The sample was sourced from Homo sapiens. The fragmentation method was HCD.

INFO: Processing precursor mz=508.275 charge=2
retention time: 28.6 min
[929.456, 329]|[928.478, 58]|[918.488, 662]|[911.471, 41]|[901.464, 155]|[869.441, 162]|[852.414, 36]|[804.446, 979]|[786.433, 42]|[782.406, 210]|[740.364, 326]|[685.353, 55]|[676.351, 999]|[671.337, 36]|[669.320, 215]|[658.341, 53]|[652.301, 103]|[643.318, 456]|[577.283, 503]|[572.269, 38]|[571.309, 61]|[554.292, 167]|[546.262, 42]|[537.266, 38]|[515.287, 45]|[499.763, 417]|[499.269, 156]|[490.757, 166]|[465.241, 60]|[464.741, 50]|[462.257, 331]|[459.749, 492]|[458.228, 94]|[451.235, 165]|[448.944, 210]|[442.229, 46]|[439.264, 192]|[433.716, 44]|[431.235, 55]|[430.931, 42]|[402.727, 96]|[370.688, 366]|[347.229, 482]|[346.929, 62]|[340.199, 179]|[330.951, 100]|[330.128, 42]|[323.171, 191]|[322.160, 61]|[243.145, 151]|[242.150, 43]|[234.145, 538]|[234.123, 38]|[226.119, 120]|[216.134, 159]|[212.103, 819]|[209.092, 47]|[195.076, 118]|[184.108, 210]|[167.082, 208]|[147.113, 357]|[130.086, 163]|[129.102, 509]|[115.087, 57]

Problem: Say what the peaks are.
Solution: 129.102 y1-18 | 130.086 y1-17 | 147.113 y1 | 184.108 a2 | 195.076 b2-17 | 212.103 b2 | 216.134 y2-18 | 234.145 y2 | 243.145 internal NK | 323.171 b3-17 | 330.128 internal VDD | 340.199 b3 | 347.229 y3 | 402.727 y7(2+) | 439.264 b4 | 451.235 y8-17(2+) | 458.228 internal KVDD | 459.749 y8(2+) | 462.257 y4 | 499.269 parent-18(2+) | 499.763 parent-17(2+) | 537.266 b5-17 | 554.292 b5 | 577.283 y5 | 658.341 y6-18 | 669.320 b6 | 676.351 y6 | 782.406 b7 | 786.433 y7-18 | 804.446 y7 | 852.414 b8-17 | 869.441 b8 | 901.464 y8-17 | 918.488 y8

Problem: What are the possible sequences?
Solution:
* PNKVDDLSK (very strong)

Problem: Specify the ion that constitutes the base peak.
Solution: The annotation at m/z 676.351 is y6, which stands for the last 6 residues (VDDLSK), charge 1+.

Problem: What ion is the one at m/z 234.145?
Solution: The m/z 234.145 peak is y2, meaning the last 2 residues (SK), charge 1+.

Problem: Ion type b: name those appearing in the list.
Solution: b2, b3, b4, b5, b6, b7 and b8.

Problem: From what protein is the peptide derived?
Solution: Gastrokine-1 (GKN1, Q9NS71), residues 125 to 133.